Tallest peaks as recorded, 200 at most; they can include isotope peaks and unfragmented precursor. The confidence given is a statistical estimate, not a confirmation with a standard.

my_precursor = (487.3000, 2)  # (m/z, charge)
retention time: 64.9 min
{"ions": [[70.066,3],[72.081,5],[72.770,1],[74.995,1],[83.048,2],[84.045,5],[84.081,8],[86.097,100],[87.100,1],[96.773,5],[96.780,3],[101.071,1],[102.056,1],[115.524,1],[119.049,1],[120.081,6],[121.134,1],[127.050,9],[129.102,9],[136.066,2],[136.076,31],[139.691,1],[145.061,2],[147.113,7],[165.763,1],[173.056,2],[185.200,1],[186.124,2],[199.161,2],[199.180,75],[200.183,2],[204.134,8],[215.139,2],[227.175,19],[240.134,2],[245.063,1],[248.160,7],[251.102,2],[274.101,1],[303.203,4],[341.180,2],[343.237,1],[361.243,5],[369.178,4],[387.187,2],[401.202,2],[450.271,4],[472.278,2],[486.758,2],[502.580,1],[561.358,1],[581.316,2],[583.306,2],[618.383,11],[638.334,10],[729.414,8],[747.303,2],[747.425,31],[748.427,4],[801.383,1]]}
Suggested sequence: LIEGSLLTK
Match probability: 0.99
Modified residues: none | Formula: C44H80N10O14 | Precursor error: -0.1 ppm | Matched intensity: 72% | Bonds covered: 6 of 8 | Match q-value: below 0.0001 | Protein: tRNA nuclease WapA (wapA, Q07833) | Position in protein: 1603-1611 | Observed mass: 972.585 Da
Labelled peaks: 86.097 (immonium L/I); 199.180 (a2); 747.425 (y7); 227.175 (b2); 618.383 (y6); 127.050 (internal GS-H2O); 129.102 (y1-H2O); 84.081 (immonium K-NH3); 729.414 (y7-H2O); 248.160 (y2); 147.113 (y1); 361.243 (y3); 84.045 (immonium E-H2O); 748.427 (y7 isotope); 215.139 (internal LT); 387.187 (internal IEGS); 145.061 (internal GS); 200.183 (a2 isotope); 87.100 (immonium L/I isotope); 561.358 (y5); 274.101 (internal EGS); 102.056 (immonium E); 343.237 (y3-H2O)

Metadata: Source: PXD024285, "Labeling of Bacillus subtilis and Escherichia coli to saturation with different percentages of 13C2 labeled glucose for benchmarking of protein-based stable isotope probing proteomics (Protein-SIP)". Species listed for the study: Escherichia coli and Bacillus subtilis subsp. subtilis 6051-HGW. Recorded for this sample: strain: ATCC 6051; material: cells; medium: Bacillus minimal medium with glucose; treatment: glucose-2-13C labeling; dose: 0% 13C2 glucose (natural abundance). Peptides were generated by digestion with trypsin. Measured on Q Exactive Plus (HCD).